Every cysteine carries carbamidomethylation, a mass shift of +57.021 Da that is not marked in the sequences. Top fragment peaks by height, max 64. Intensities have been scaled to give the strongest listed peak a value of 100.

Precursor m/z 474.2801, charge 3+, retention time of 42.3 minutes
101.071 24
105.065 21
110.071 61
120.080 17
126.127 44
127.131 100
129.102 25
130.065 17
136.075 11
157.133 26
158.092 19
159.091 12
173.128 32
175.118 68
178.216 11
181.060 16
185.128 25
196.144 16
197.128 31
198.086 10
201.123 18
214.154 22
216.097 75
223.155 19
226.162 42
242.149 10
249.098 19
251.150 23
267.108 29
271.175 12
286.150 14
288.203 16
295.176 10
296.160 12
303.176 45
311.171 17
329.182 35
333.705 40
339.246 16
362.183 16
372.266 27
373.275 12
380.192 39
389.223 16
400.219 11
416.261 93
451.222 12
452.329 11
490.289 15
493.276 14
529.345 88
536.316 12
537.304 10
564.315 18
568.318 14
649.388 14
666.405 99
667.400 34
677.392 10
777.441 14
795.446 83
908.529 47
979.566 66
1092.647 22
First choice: LSQLALEHLLGAR
Confidence: very high, 99%
Not ruled out: none
Modifications: none
Calculated mass: 1419.8198 Da
Intensity explained: 68%
Cleavages seen: 10 of 12
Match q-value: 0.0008
Order not shown by the fragments: L1-S2, G11-A12
Peak labels: 101.071 is imm. Q, 110.071 is imm. H, 157.133 is int LA-CO, 158.092 is y1-NH3, 173.128 is a2, 175.118 is y1, 185.128 is int LA, 198.086 is int SQ-H2O, 201.123 is b2, 214.154 is int QL-CO, 216.097 is int SQ, 223.155 is int HL-CO, 242.149 is int QL, 249.098 is int EH-H2O, 251.150 is int HL, 267.108 is int EH, 286.150 is y3-NH3, 303.176 is y3, 311.171 is b3-H2O, 329.182 is b3, 333.705 is y6^2, 362.183 is int LEH-H2O, 380.192 is int LEH, 389.223 is y7-H2O^2, 400.219 is int SQLA, 416.261 is y4, 490.289 is y9^2, 493.276 is int LEHL, 529.345 is y5, 666.405 is y6, 777.441 is y7-H2O, 795.446 is y7, 908.529 is y8, 979.566 is y9, 1092.647 is y10

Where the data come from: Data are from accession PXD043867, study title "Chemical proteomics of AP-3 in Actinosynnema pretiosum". The sample comes from Actinosynnema pretiosum. The peptides come from proteins digested with trypsin. Mass spectrometer Orbitrap Fusion Lumos, fragmentation HCD.